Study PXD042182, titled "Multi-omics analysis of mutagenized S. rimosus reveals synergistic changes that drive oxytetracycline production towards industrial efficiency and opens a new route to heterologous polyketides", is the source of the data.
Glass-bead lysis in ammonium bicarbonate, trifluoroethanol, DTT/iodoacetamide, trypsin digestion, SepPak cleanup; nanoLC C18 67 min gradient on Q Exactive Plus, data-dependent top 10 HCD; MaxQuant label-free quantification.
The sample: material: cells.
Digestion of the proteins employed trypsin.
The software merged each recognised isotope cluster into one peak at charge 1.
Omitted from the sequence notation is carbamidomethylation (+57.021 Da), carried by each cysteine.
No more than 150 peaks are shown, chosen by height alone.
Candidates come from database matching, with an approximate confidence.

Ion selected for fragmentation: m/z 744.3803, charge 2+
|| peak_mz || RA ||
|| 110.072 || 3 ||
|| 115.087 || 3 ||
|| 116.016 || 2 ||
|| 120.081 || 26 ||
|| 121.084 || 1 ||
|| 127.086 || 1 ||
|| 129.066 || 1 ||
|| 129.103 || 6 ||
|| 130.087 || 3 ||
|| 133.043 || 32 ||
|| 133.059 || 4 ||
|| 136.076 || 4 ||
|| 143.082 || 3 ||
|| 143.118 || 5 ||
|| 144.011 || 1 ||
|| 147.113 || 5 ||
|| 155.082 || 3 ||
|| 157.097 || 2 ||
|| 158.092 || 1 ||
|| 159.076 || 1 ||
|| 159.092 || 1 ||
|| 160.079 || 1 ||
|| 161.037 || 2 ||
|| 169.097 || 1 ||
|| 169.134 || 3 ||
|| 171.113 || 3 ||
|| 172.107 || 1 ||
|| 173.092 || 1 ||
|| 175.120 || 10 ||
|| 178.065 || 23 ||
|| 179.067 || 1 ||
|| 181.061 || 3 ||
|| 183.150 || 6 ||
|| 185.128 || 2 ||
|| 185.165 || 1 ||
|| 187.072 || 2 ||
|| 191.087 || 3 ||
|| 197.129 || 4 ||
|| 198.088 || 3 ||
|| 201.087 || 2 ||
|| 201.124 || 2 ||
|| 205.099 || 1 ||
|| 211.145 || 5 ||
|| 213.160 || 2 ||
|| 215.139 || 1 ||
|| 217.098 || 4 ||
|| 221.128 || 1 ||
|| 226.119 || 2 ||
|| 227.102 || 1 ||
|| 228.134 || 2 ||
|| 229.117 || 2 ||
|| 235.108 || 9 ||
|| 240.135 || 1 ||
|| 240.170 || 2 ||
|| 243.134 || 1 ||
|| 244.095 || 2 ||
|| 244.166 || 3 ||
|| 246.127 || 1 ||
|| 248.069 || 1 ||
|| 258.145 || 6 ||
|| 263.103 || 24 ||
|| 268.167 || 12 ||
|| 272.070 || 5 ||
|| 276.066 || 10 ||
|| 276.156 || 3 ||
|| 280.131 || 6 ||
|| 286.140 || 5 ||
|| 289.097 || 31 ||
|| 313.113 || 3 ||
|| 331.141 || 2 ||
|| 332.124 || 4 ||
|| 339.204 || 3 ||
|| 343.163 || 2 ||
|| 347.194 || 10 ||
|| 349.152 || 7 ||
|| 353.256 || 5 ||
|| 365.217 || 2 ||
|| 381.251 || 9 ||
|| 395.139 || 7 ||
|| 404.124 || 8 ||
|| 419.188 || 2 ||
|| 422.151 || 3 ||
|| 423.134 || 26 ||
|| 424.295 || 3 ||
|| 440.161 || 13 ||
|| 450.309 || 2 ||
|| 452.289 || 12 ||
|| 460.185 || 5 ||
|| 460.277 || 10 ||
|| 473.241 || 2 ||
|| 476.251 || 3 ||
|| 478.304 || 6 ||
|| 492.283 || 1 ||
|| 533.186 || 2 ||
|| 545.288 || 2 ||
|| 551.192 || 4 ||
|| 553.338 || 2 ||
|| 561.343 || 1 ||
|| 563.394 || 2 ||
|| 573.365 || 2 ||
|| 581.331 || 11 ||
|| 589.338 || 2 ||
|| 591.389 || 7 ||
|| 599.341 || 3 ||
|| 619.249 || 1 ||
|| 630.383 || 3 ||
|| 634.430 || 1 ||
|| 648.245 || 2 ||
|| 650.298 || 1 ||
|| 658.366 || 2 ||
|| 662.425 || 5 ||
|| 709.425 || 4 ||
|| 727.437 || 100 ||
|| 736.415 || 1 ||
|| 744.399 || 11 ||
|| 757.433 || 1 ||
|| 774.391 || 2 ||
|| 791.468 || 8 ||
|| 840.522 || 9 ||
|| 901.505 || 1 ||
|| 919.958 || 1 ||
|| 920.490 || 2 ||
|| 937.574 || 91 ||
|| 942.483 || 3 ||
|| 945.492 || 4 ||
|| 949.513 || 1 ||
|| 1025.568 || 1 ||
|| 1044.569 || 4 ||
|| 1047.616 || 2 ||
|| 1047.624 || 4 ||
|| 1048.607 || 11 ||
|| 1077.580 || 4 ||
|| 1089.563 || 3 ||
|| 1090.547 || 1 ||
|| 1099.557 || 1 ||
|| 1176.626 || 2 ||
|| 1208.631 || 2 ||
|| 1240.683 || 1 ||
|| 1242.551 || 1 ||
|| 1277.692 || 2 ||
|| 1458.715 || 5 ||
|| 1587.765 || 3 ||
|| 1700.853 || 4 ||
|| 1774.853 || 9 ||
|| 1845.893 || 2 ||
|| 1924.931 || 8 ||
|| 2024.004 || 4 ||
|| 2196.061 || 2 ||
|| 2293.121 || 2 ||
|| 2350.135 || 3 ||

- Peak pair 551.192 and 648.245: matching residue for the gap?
  Spacing 97.053 -> proline (P), residue mass 97.053.

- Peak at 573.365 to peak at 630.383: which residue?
  With a residue mass of 57.021, glycine (G) matches the gap of 57.018.

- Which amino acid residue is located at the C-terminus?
  Lysine [K].

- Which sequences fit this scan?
  FDCQPLPGLLAEK - secure, 99%

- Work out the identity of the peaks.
  120.08 [imm. F]; 121.08 [imm. F iso1]; 127.09 [int(PG-CO)]; 129.10 [y1-H2O+]; 130.09 [y1-NH3+]; 133.04 [imm. C(cam)]; 143.12 [int(GL-CO)]; 147.11 [y1+]; 155.08 [int(PG)]; 171.11 [int(GL)]; 173.09 [int(AE-CO)]; 183.15 [int(PL-CO)]; 185.13 [int(LA)]; 201.09 [int(AE)]; 211.15 [int(PL)]; 226.12 [int(QP)]; 235.11 [a2+]; 248.07 [int(DC-CO)]; 258.15 [y2-H2O+]; 263.10 [b2+]; 268.17 [int(LPG)]; 276.07 [int(DC)]; 276.16 [y2+]; 289.10 [int(CQ)]; 339.20 [int(QPL)]; 347.19 [y3+]; 365.22 [int(PLPG)]; 381.25 [int(LPGL)]; 395.14 [a3+]; 404.12 [int(DCQ)]; 423.13 [b3+]; 452.29 [int(PGLLA)]; 460.28 [y4+]; 478.30 [int(PLPGL)]; 533.19 [b4-H2O+]; 551.19 [b4+]; 573.37 [y5+]; 581.33 [int(PGLLAE)]; 591.39 [int(PLPGLL)]; 630.38 [y6+]; 648.25 [b5+]; 709.43 [y7-H2O+]; 727.44 [y7+]; 840.52 [y8+]; 937.57 [y9+]; 1047.62 [y10-H2O+]; 1048.61 [y10-NH3+]; 1208.63 [y11-NH3+]